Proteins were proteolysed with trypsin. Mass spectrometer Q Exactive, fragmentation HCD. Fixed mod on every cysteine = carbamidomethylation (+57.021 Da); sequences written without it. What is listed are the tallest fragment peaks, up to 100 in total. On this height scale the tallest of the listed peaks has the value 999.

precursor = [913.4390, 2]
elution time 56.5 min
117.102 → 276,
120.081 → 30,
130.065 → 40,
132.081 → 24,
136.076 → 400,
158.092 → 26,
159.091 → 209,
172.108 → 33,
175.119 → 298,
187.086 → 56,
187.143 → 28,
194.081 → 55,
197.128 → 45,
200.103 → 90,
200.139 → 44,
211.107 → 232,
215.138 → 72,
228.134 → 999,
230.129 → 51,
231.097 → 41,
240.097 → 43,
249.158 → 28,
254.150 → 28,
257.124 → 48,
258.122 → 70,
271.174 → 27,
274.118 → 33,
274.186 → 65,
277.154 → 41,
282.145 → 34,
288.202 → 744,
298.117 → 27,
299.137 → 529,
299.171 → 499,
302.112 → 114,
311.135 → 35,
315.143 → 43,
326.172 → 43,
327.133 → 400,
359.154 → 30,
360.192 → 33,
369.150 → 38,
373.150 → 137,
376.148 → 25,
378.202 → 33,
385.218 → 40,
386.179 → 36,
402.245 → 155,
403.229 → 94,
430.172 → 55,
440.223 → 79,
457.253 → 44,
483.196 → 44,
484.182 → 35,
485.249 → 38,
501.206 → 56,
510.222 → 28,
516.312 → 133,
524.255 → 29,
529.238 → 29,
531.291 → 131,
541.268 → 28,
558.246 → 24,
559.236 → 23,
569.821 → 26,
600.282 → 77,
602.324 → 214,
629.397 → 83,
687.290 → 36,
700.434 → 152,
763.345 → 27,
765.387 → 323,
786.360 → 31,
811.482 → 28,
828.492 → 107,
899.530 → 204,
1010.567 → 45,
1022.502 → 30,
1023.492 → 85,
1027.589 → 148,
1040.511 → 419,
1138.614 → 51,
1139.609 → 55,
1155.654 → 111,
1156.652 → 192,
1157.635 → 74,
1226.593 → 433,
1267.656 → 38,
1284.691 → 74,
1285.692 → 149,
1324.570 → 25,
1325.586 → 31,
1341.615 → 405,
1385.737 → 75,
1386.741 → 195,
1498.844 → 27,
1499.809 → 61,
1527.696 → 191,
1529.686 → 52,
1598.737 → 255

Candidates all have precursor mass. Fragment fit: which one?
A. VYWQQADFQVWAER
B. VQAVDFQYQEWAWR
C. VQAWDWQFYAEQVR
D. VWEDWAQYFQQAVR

Select C (VQAWDWQFYAEQVR).

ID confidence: 99%
Ions assigned: 120.081 F immonium, 136.076 Y immonium, 158.092 y1-NH3, 159.091 W immonium, 172.108 int. QA-CO, 175.119 y1, 200.103 int. QA, 200.139 a2, 211.107 b2-NH3, 228.134 b2, 230.129 int. AW-CO, 258.122 int. AW, 271.174 a3, 274.118 int. WD-CO, 274.186 y2, 282.145 b3-NH3, 299.171 b3, 302.112 int. WD, 311.135 int. FY, 315.143 int. WQ, 373.150 int. AWD, 385.218 y3-NH3, 386.179 int. QAW, 402.245 y3, 430.172 int. DWQ, 457.253 a4, 485.249 b4, 501.206 int. QAWD, 531.291 y4, 600.282 b5, 602.324 y5, 765.387 y6, 786.360 b6, 1022.502 y8-H2O, 1023.492 y8-NH3, 1040.511 y8, 1226.593 y9, 1341.615 y10, 1527.696 y11, 1598.737 y12